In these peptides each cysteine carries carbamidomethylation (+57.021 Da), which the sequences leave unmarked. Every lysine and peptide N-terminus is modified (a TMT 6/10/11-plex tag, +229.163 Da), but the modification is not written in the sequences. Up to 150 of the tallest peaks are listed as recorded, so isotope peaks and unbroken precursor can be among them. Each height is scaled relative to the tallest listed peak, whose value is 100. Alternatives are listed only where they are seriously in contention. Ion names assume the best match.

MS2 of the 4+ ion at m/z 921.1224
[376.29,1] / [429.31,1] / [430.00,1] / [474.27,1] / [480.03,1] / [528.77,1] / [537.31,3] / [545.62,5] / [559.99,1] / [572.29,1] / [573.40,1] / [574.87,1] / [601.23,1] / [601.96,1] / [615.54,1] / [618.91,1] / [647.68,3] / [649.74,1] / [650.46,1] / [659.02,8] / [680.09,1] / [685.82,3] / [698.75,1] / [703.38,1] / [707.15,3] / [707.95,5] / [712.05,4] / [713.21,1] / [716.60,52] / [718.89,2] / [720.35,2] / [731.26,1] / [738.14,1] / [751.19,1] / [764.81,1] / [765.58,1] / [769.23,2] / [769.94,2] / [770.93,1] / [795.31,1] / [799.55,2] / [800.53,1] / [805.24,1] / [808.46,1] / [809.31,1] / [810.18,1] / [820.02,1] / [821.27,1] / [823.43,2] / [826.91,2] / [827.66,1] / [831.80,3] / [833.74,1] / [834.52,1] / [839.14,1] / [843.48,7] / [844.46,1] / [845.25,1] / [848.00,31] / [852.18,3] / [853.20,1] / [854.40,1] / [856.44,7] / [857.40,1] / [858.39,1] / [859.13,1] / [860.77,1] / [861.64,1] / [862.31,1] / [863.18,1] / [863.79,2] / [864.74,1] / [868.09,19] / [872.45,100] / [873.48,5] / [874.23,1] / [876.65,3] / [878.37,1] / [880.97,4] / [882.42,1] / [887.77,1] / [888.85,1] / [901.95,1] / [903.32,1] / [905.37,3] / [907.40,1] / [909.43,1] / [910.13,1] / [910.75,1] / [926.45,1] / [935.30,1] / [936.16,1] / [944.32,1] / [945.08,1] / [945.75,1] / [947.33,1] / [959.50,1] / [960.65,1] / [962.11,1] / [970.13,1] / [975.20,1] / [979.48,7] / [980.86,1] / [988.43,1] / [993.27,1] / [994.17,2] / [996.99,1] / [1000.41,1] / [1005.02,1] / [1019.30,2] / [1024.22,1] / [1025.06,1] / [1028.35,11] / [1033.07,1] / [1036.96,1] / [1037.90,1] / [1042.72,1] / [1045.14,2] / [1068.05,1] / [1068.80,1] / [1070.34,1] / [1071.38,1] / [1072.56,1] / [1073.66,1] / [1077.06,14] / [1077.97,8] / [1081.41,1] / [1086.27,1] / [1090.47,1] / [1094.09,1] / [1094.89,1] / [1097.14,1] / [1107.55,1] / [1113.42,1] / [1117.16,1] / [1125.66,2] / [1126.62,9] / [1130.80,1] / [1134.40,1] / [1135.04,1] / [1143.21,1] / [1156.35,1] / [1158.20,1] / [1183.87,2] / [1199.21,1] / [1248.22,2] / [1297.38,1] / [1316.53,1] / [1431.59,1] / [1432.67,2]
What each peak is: none
Interpretation: no peptide assigned
Observed mass: 3680.460 Da

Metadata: The material is from Homo sapiens. Sample details: strain: HEK293T; material: cells; extract: phosphopeptide enrichment (Fe-NTA); fraction: 3. Proteolysis was carried out with trypsin. Note that the data were acquired on Orbitrap Fusion Lumos with CID fragmentation. Fragment masses are of low resolution, good to about 0.5 m/z.